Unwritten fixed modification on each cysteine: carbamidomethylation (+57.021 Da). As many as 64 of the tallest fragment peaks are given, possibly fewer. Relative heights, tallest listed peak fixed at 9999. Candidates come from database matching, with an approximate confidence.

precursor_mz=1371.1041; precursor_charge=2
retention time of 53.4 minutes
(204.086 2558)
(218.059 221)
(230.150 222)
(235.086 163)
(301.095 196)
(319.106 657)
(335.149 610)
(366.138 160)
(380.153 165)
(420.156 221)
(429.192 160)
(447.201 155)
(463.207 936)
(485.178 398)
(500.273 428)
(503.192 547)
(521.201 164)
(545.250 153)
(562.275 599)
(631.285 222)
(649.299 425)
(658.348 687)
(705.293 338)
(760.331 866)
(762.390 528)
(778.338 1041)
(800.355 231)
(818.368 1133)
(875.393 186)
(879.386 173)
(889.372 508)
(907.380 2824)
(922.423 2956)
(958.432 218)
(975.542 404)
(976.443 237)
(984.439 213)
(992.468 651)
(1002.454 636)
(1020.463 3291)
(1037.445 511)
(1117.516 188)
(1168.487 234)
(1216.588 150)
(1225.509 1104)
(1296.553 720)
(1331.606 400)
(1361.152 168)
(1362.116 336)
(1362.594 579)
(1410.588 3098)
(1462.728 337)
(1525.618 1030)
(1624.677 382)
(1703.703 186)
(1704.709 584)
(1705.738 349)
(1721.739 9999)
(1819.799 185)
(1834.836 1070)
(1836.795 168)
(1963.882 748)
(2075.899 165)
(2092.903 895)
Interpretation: TTCGTKEEIPVDNAGMDCSIVQCR, almost certain, 99%
Mods: only the fixed ones
Chemical formula: C108H181N33O42S4
Monoisotopic mass: 2740.1925 Da
Error: +0.4 ppm
Share of listed intensity explained: 82%
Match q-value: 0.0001
Source protein: Uncharacterized protein (DPMN_108189, A0A9D4QKP6)
Residues: 826-849
Species: Dreissena polymorpha
Observed mass: 2740.194 Da
Order taken from the database: T1-G4, S19-I20, C23-R24
Fragment assignments:
(204.086 2558) <n/a>
(218.059 221) <int(CG)>
(230.150 222) <int(TK)>
(235.086 163) <n/a>
(301.095 196) <int(TCG-H2O)>
(319.106 657) <int(TCG)>
(335.149 610) <y2>
(366.138 160) <n/a>
(380.153 165) <n/a>
(420.156 221) <b4>
(429.192 160) <n/a>
(447.201 155) <int(CGTK)>
(463.207 936) <y3>
(485.178 398) <n/a>
(500.273 428) <int(KEEI)>
(503.192 547) <b5-H2O>
(521.201 164) <b5>
(545.250 153) <y4-NH3>
(562.275 599) <y4>
(631.285 222) <b6-H2O>
(649.299 425) <b6>
(658.348 687) <n/a>
(705.293 338) <n/a>
(760.331 866) <b7-H2O>
(762.390 528) <y6>
(778.338 1041) <b7>
(800.355 231) <n/a>
(818.368 1133) <n/a>
(875.393 186) <n/a>
(879.386 173) <a8>
(889.372 508) <b8-H2O>
(907.380 2824) <b8>
(922.423 2956) <y7>
(958.432 218) <n/a>
(975.542 404) <n/a>
(976.443 237) <n/a>
(984.439 213) <n/a>
(992.468 651) <a9>
(1002.454 636) <b9-H2O>
(1020.463 3291) <b9>
(1037.445 511) <y8>
(1117.516 188) <b10>
(1168.487 234) <y9>
(1216.588 150) <b11>
(1225.509 1104) <y10>
(1296.553 720) <y11>
(1331.606 400) <b12>
(1361.152 168) <n/a>
(1362.116 336) <n/a>
(1362.594 579) <precursor-NH3++>
(1410.588 3098) <y12>
(1462.728 337) <n/a>
(1525.618 1030) <y13>
(1624.677 382) <y14>
(1703.703 186) <n/a>
(1704.709 584) <y15-NH3>
(1705.738 349) <n/a>
(1721.739 9999) <y15>
(1819.799 185) <n/a>
(1834.836 1070) <y16>
(1836.795 168) <n/a>
(1963.882 748) <y17>
(2075.899 165) <y18-NH3>
(2092.903 895) <y18>

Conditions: Biological source: Dreissena polymorpha. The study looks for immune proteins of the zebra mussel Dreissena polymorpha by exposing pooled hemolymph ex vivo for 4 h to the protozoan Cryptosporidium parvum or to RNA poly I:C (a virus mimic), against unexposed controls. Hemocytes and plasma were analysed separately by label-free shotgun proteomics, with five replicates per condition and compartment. Proteins were proteolysed with trypsin. Mass spectrometer used: Q Exactive HF.